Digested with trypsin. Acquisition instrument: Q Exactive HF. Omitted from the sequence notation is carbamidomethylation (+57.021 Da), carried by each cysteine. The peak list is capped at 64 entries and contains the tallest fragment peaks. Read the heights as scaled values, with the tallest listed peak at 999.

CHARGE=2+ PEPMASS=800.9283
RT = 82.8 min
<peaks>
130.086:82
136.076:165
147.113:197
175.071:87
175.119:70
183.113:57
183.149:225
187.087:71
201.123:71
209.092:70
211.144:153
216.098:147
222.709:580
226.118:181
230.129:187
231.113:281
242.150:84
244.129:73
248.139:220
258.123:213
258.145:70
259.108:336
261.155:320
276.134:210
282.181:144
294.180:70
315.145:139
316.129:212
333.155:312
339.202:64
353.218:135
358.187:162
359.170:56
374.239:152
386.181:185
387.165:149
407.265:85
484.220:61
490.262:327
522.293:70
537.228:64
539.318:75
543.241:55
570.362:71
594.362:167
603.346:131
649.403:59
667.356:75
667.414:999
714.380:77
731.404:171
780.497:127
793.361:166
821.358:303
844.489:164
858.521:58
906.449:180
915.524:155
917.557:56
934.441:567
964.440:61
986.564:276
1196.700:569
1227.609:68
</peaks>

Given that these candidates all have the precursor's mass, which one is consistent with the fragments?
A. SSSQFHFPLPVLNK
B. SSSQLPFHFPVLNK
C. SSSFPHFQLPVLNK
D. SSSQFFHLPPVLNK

Final answer: D, SSSQFFHLPPVLNK.

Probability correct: 99%
Explained peaks: 130.086: y1-NH3 | 147.113: y1 | 175.071: b2 | 244.129: y2-NH3 | 261.155: y2 | 294.180: internal PPV | 374.239: y3 | 407.265: internal LPPV | 537.228: b5 | 570.362: y5 | 667.414: y6 | 780.497: y7 | 793.361: a7 | 821.358: b7 | 906.449: a8 | 917.557: y8 | 934.441: b8 | 1227.609: b11